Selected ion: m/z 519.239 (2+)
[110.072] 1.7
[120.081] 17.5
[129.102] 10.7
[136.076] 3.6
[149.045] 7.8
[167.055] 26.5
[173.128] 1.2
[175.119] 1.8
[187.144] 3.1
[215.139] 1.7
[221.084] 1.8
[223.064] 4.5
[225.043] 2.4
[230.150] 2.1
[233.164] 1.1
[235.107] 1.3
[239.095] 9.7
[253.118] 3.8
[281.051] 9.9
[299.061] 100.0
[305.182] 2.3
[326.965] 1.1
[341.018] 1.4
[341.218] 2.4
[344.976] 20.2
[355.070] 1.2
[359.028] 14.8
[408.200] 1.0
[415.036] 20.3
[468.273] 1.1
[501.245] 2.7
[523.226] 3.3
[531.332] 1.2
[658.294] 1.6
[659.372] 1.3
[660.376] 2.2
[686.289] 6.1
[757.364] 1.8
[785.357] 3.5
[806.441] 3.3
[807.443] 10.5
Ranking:
- HGNVDYVFS, likely
Interpreted peaks: 253.118: y2 +FS, 408.200: b4, 523.226: b5 +D, 686.289: b6 +Y, 785.357: b7 +V, 235.107: y2-H2O, 658.294: a6, 757.364: a7, 110.072: H immonium, 120.081: F immonium, 136.076: Y immonium

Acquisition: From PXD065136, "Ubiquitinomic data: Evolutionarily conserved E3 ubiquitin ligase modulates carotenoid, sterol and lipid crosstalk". Sample species: Phaffia rhodozyma. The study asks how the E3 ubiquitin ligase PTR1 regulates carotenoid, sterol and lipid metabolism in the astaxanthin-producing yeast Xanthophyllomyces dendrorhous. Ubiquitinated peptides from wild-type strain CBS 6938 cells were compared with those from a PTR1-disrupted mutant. The sample: strain: CBS 6938; genotype: wild type; material: cells; time: 12 h culture; extract: K-ε-GG ubiquitin remnant peptide enrichment. Proteolytic enzyme: trypsin. Instrument = Q Exactive HF-X; fragmentation = HCD.